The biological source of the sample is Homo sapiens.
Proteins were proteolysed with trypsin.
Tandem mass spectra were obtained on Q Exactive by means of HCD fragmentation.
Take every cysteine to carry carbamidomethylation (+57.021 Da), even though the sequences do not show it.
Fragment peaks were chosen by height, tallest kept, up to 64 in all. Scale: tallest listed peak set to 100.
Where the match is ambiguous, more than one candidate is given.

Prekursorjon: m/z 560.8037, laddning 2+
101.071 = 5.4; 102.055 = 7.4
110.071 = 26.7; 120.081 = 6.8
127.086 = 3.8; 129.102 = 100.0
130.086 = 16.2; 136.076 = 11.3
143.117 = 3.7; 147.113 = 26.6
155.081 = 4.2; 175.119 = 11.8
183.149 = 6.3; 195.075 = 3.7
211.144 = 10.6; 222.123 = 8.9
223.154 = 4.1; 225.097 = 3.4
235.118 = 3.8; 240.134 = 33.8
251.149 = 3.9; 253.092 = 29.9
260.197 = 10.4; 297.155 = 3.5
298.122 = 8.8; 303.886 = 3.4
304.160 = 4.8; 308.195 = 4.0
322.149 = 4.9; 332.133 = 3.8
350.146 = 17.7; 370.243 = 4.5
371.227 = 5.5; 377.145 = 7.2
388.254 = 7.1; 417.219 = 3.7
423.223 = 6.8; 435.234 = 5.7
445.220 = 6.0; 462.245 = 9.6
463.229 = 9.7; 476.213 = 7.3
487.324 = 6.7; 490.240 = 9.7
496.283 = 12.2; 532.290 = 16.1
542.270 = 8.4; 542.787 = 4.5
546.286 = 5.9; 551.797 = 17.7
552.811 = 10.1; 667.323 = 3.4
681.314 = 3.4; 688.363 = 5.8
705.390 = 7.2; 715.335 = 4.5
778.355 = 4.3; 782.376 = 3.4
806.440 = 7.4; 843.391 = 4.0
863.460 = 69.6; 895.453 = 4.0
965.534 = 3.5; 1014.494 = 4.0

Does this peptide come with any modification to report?
Yes, the peptide bears dioxidation on W5.

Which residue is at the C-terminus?
K = lysine.

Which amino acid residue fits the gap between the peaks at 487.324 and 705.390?
The gap is 218.066, which matches tryptophan (W) with dioxidation, residue mass 218.069.

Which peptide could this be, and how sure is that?
  EKGTW[Dioxidation]VQLK, probability 90%

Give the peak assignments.
- immonium Q, 101.071
- a1, 102.055
- y1-H2O, 129.102
- y1-NH3, 130.086
- y1, 147.113
- b2-H2O, 240.134
- y2, 260.197
- b3-H2O, 297.155
- y3-H2O, 370.243
- y3-NH3, 371.227
- int GTW[Dioxidation], 377.145
- y3, 388.254
- int GTW[Dioxidation]V, 476.213
- y4, 487.324
- y8(2+), 496.283
- precursor-H2O(2+), 551.797
- y5-NH3, 688.363
- y5, 705.390
- b6-H2O, 715.335
- y6, 806.440
- b7-H2O, 843.391
- y7, 863.460